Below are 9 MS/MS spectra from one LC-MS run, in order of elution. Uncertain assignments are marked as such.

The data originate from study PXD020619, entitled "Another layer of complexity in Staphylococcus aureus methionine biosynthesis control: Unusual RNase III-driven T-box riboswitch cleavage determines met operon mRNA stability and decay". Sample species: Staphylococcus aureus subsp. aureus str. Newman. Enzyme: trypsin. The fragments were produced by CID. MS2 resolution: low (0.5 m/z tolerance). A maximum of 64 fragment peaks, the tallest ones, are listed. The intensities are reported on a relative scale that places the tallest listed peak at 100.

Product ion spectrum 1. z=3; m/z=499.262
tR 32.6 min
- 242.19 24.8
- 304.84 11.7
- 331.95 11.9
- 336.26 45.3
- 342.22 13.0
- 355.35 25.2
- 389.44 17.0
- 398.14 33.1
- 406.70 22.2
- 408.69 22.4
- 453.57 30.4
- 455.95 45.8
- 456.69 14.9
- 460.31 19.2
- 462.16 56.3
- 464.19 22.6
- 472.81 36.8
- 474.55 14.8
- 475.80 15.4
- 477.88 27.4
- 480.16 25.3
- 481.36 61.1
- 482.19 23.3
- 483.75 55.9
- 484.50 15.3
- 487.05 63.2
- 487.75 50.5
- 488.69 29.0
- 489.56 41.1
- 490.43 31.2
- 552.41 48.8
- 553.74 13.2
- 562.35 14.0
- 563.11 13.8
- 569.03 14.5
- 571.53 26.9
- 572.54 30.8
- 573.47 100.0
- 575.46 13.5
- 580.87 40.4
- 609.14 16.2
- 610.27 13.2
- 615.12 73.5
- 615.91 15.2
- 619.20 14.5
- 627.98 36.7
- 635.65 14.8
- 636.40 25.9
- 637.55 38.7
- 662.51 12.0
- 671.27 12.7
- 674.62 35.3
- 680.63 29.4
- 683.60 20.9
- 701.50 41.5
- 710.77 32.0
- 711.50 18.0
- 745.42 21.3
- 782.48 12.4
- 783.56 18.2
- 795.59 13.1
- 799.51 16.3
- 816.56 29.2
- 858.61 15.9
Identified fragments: y5 at 573.47 | b8^2+ at 462.16 | b5 at 552.41 | b3 at 336.26 | y6 at 701.50 | y10^2+ at 580.87 | y8^2+ at 472.81 | b11^2+ at 627.98 | b7^2+ at 398.14 | y12^2+ at 680.63 | y7 at 816.56 | b10^2+ at 571.53 | y3 at 355.35 | y2 at 242.19 | b7-H2O^2+ at 389.44 | b6-H2O^2+ at 331.95
Candidates, best first: {"K(+8.01)AQSEQDQAFLSK(+8.01)": 0.99}
Modified residues: a heavy SILAC label on K1 and a heavy SILAC label on K13
Formula: C51[13C]12H102N14[15N]4O23
Cleavages seen: 8 of 12
Protein match: Uncharacterized protein SAV0968 (SAV0968, Q99VC2)
Species: Staphylococcus aureus
Measured neutral mass: 1494.764 Da

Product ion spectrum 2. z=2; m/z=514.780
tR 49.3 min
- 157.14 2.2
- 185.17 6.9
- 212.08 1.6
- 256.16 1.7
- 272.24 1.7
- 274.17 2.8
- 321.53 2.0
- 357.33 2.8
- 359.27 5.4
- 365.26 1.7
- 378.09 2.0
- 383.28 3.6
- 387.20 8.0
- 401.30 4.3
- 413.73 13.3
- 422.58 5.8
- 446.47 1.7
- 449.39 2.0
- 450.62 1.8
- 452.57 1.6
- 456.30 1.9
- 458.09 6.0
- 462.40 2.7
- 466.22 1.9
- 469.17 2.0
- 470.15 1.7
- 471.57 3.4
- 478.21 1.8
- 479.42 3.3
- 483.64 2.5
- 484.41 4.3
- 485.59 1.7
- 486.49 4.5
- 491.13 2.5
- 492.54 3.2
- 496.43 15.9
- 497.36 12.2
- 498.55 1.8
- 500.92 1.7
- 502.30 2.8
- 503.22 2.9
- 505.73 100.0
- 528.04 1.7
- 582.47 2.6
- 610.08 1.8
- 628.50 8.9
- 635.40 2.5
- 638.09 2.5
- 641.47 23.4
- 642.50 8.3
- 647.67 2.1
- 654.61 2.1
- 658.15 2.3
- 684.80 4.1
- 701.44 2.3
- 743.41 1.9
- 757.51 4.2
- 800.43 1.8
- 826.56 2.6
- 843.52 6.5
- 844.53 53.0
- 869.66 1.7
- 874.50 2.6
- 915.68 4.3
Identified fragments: p-H2O^2+ at 505.73 | y8 at 844.53 | b5-H2O at 496.43 | y8-H2O^2+ at 413.73 | y6 at 628.50 | b2 at 185.17 | b4 at 401.30 | y9 at 915.68 | y7 at 757.51 | b4-H2O at 383.28 | y3 at 357.33 | b9 at 874.50 | y8-H2O at 826.56 | a2 at 157.14
Candidates, best first: {"LASELGTAMK(+8.01)": 0.99}
Modified residues: a heavy SILAC label on K10
Formula: C37[13C]6H77N9[15N]2O15S
Cleavages seen: 6 of 9
Protein match: Pyridoxal 5'-phosphate synthase subunit PdxS (pdxS, A6QEH1)
Species: Staphylococcus aureus
Measured neutral mass: 1027.545 Da

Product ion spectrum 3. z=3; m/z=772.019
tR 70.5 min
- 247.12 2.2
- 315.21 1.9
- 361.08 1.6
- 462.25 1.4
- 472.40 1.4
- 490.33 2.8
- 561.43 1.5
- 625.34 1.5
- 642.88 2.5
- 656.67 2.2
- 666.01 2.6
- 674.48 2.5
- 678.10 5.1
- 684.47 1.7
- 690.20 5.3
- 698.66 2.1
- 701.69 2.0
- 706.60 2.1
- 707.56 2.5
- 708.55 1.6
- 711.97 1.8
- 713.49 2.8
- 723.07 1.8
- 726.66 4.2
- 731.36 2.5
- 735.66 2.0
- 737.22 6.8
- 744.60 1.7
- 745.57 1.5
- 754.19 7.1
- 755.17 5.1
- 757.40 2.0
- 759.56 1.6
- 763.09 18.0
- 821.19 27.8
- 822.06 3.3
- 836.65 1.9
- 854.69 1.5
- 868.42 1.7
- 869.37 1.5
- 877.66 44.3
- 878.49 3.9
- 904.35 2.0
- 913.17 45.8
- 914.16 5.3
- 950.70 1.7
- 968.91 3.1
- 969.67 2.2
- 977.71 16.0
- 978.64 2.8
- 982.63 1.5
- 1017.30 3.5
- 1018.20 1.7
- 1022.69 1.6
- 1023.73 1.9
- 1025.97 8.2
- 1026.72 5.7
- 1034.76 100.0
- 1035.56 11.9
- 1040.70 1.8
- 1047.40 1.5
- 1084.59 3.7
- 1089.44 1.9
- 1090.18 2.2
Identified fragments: y18^2+ at 1034.76 | y16^2+ at 913.17 | y15^2+ at 877.66 | y14^2+ at 821.19 | y13^2+ at 763.09 | y17^2+ at 977.71 | b9 at 1017.30 | b4 at 490.33 | b6 at 674.48 | b2 at 247.12 | y12^2+ at 706.60 | b9 M+1 at 1018.20
Candidates, best first: {"FVNEALDNNEQSVEDYKN(+0.98)GK": 0.85}
Modified residues: deamidation on N18
Formula: C98H148N26O39
Cleavages seen: 8 of 19
Protein match: Aspartyl/glutamyl-tRNA(Asn/Gln) amidotransferase subunit B (gatB, A6QIC7)
Species: Staphylococcus aureus
Measured neutral mass: 2313.035 Da

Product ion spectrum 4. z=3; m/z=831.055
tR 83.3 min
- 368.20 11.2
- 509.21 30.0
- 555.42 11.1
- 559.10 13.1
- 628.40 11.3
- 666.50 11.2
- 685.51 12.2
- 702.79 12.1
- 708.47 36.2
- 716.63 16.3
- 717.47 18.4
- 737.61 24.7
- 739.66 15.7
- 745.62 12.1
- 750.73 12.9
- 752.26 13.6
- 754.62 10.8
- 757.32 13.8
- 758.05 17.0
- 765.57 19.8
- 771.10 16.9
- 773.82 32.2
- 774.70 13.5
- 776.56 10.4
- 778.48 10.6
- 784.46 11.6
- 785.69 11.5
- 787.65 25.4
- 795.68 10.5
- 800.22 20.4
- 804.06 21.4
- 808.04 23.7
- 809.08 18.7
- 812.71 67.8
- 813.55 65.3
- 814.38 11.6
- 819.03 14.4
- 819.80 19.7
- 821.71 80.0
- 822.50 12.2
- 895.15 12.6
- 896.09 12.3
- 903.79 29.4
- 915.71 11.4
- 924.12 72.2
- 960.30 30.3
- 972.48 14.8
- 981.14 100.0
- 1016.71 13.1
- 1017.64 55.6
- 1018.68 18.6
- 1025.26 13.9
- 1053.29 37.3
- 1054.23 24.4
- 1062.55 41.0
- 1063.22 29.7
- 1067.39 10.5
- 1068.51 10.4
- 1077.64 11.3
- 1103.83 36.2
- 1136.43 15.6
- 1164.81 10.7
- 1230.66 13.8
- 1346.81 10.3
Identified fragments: y18^2+ at 981.14 | y17^2+ at 924.12 | y9 at 1017.64 | y19^2+ at 1062.55 | y14^2+ at 773.82 | y9^2+ at 509.21 | y9 M+1 at 1018.68 | y20^2+ at 1136.43 | y11 at 1230.66 | b3 at 368.20 | y12^2+ at 666.50 | y5 at 555.42 | y21^2+ at 1164.81
Candidates, best first: {"YGFYNGNENTTNVPEHVIEAGR(+10.01)": 0.99}
Modified residues: a heavy SILAC label on R22
Formula: C102[13C]6H157N27[15N]4O37
Cleavages seen: 10 of 21
Protein match: Uncharacterized protein (NWMN_2036, A0A0H3K9T3)
Species: Staphylococcus aureus
Measured neutral mass: 2490.143 Da

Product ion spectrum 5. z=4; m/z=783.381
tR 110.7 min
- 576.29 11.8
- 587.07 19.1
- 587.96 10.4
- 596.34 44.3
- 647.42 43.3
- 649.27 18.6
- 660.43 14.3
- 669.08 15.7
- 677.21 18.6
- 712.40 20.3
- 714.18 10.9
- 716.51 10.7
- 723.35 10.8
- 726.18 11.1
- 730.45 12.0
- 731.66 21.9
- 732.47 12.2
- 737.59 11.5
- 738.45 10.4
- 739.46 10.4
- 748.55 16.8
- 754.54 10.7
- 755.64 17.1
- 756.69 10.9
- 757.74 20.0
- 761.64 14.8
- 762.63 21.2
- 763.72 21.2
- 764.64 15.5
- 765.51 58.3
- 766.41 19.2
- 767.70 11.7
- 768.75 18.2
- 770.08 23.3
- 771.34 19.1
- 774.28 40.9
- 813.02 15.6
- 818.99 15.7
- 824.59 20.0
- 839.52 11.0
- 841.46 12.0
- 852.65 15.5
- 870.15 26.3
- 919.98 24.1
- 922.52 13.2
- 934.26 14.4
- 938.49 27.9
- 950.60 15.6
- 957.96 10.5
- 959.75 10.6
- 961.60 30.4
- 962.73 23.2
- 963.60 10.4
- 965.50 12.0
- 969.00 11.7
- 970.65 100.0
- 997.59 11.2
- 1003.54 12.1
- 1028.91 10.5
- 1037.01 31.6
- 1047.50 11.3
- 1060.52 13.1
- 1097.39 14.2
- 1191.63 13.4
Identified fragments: b17^2+ at 970.65 | y10^2+ at 596.34 | b17-H2O^2+ at 961.60 | y7 at 938.49 | b16^2+ at 919.98 | y5 at 677.21 | y10 at 1191.63 | y4 at 576.29 | b19^2+ at 1047.50
Candidates, best first: {"SSHIQIFDTTLR(+10.01)DGEQTPGVNFTFDER(+10.01)": 0.90}
Modified residues: a heavy SILAC label on R12 and a heavy SILAC label on R27
Formula: C123[13C]12H204N30[15N]8O47
Cleavages seen: 6 of 26
Protein match: 2-isopropylmalate synthase (leuA, A6QIQ3)
Species: Staphylococcus aureus
Measured neutral mass: 3129.495 Da

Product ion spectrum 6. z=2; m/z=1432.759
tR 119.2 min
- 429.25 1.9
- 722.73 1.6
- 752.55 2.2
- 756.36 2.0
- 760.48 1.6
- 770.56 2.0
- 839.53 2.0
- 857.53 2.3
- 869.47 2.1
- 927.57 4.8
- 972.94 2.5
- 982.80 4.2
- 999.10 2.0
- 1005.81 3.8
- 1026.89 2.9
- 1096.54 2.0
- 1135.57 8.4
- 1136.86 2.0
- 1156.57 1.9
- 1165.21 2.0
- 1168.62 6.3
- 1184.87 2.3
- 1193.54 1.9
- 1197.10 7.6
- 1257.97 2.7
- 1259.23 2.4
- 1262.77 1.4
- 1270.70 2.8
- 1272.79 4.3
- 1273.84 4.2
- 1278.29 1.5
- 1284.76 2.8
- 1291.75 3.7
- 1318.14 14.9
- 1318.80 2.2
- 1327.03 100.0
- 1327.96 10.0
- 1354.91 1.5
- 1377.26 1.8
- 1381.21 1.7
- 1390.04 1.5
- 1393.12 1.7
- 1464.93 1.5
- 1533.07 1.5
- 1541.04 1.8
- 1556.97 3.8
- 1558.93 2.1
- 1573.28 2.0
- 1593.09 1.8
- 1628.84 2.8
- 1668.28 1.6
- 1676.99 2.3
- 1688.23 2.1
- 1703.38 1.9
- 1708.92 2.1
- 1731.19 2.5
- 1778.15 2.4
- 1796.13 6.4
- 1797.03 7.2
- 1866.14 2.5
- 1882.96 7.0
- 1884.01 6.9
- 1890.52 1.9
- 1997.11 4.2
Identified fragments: y25^2+ at 1327.03 | y25-H2O^2+ at 1318.14 | y10 at 1135.57 | y17 M+1 at 1797.03 | y18 at 1882.96 | y18 M+1 at 1884.01 | y17 at 1796.13 | y11 at 1272.79 | y11 M+1 at 1273.84 | b9 at 982.80 | y14 at 1556.97 | y18-NH3 at 1866.14 | y17-H2O at 1778.15 | b8 at 869.47 | b16 at 1593.09
Candidates, best first: {"IVPYGPIEISPAAQGVHYGQSVFEGLK(+8.01)": 0.90}
Modified residues: a heavy SILAC label on K27
Formula: C127[13C]6H202N30[15N]2O38
Cleavages seen: 7 of 26
Protein match: Probable branched-chain-amino-acid aminotransferase (ilvE, P63512)
Species: Staphylococcus aureus
Measured neutral mass: 2863.503 Da

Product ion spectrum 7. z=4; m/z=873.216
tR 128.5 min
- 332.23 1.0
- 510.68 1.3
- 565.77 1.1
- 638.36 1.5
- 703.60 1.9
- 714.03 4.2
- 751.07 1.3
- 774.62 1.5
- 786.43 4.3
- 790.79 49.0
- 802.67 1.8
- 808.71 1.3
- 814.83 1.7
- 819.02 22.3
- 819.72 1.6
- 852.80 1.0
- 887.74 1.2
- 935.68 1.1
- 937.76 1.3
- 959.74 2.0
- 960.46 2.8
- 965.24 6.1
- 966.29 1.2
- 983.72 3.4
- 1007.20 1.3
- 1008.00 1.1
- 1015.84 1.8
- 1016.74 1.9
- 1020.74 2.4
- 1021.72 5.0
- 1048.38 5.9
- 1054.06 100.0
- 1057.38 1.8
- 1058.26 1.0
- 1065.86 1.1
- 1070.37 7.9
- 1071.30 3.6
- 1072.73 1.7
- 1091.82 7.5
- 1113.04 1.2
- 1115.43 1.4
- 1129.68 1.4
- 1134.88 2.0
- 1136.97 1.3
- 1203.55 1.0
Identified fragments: y21^2+ at 1070.37 | y19^2+ at 965.24 | y21^3+ at 714.03
Candidates, best first: {"FALPNAEVMIHQPLGGAQGQATEIEIAANHILK(+8.01)": 0.90}
Modified residues: a heavy SILAC label on K33
Formula: C149[13C]6H249N41[15N]2O46S
Cleavages seen: 2 of 32
Protein match: ATP-dependent Clp protease proteolytic subunit (clpP, A6QF76)
Species: Staphylococcus aureus
Measured neutral mass: 3488.835 Da

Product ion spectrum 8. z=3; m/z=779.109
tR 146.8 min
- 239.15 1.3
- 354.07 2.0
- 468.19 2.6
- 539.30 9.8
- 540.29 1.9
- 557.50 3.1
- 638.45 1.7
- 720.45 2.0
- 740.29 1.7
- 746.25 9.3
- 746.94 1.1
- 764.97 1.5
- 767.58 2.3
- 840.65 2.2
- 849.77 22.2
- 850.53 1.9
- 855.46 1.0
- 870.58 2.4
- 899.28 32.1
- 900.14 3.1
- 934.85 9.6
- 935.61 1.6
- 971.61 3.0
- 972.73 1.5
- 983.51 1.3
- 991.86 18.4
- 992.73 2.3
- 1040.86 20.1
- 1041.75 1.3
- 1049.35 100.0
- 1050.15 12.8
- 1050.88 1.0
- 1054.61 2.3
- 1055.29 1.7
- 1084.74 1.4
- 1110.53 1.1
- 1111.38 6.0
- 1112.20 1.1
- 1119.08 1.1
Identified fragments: y19^2+ at 1049.35 | y16^2+ at 899.28 | y15^2+ at 849.77 | y18^2+ at 991.86 | b5 at 539.30 | y17^2+ at 934.85 | y5 at 557.50 | y9 at 971.61 | b4 at 468.19 | y8 at 870.58 | b7 at 767.58 | y15-H2O^2+ at 840.65 | y13^2+ at 720.45 | b5 M+1 at 540.29 | y9 M+1 at 972.73 | y10 at 1084.74
Candidates, best first: {"(+26.02)-VLDNAVEELELITGQKPLVTK": 0.85}
Modified residues: an acetaldehyde adduct on the N-terminus
Cleavages seen: 11 of 20
Protein match: Large ribosomal subunit protein uL5 (rplE, A6QJ80)
Species: Staphylococcus aureus
Measured neutral mass: 2334.305 Da

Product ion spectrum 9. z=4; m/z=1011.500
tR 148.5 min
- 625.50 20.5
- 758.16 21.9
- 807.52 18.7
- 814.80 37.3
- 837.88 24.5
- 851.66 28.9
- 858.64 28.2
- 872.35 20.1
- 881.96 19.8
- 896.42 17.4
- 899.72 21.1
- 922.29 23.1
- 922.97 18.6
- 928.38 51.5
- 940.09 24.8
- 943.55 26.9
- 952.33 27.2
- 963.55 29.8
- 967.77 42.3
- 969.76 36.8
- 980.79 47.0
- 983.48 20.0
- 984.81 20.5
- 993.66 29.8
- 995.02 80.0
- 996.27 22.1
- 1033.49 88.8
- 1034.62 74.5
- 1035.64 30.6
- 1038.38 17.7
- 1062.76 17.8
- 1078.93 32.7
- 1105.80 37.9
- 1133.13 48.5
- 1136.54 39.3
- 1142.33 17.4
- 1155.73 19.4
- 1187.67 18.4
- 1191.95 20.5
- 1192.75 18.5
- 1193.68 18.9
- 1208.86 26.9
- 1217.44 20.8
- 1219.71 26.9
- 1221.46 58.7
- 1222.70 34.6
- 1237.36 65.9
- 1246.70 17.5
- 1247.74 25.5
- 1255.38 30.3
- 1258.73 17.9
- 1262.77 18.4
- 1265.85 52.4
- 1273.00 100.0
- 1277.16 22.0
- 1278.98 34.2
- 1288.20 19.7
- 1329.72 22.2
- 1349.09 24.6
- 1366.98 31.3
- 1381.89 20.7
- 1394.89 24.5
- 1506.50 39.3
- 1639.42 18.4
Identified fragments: none
Candidates, best first: unassigned
Measured neutral mass: 4041.971 Da